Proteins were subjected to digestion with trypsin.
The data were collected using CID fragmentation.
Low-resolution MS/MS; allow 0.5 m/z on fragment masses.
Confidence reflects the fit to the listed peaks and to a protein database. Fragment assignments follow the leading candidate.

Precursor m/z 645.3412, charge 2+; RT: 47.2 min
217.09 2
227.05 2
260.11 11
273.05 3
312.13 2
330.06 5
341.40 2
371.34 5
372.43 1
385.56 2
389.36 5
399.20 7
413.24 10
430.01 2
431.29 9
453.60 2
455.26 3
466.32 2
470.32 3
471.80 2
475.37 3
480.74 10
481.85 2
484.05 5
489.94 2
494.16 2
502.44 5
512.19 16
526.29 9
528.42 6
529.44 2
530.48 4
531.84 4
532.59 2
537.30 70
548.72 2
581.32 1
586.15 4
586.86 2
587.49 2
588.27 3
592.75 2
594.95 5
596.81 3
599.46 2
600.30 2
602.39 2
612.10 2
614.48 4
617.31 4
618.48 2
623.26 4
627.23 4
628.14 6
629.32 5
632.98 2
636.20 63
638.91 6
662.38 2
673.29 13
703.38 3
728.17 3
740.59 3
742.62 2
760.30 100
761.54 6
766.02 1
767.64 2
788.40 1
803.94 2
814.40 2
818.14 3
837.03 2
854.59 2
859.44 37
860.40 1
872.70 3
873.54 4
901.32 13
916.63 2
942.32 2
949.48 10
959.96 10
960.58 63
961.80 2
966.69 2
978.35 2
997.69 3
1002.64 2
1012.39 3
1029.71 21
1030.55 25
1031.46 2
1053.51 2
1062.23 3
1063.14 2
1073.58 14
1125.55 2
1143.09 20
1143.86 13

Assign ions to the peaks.
- y2 +LK, 260.11
- y3 +E, 389.36
- y4 +H, 526.29
- y5 +F, 673.29
- y6 +S, 760.30
- y7 +V, 859.44
- y8 +T, 960.58
- y8^2, 480.74
- y9 +I, 1073.58
- y9^2, 537.30
- b2 +TD, 217.09
- b3 +I, 330.06
- b4 +T, 431.29
- b6 +VS, 617.31
- b8 +FH, 901.32
- b9 +E, 1030.55
- b3-H2O, 312.13
- b4-H2O, 413.24
- b5-H2O, 512.19
- b9-H2O, 1012.39
- b10-H2O, 1125.55
- p-H2O^2, 636.20
- b6 M+1, 618.48
- y7 M+1, 860.40
- b9 M+1, 1031.46

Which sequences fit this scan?
TDITVSFHELK
P(correct): 99%

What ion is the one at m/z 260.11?
mz=260.11; ion=y2; description=the last 2 residues (LK), charge 1+

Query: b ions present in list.
b2, b3, b4, b6, b8 and b9.

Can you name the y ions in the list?
y2, y3, y4, y5, y6, y7, y8 and y9.

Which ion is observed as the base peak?
m/z 760.30 is identified as y6, representing the last 6 residues (SFHELK), charge 1+.